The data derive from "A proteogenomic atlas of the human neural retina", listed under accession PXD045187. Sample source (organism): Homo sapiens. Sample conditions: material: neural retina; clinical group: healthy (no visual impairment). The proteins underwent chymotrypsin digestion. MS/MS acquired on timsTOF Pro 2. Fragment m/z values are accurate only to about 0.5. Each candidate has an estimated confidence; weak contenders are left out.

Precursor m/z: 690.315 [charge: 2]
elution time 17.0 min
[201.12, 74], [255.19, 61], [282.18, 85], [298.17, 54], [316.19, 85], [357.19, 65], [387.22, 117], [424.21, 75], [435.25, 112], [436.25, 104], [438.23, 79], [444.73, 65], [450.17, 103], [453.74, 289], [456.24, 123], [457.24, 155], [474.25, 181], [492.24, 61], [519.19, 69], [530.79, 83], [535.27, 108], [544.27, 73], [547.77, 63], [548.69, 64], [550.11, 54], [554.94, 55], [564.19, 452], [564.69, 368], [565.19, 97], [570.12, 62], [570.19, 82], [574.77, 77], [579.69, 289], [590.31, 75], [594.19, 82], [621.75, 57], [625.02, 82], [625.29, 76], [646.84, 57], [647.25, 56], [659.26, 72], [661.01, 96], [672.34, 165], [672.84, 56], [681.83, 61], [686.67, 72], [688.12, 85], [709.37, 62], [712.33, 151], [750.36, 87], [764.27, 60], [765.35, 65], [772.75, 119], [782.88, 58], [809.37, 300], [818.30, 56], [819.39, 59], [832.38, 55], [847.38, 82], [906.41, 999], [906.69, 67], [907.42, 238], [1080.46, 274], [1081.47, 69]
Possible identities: {"EAVSSPPPADLC(+57.02)H": "99%"}
Modifications: carbamidomethylation on C12
Molecular formula: C58H90N16O21S
Share of listed intensity explained: 41%
Backbone bonds with an ion: 9 of 12
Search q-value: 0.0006
Protein: Elongation factor 1-beta (EEF1B2, P24534)
Location: 39-51
Precursor neutral mass: 1378.615 Da
Cleavage: one end was not made by the enzyme
Fragment annotation:
y8 906.41
y7 809.37
y8^2 453.74
y10 1080.46
b5 474.25
b5-17 457.24
y6 712.33
b5-18 456.24
b4 387.22
y2 316.19
b3-18 282.18
y11^2 590.31
b2 201.12
y4 544.27
y10 iso1 1081.47
b8 765.35
y2-18 298.17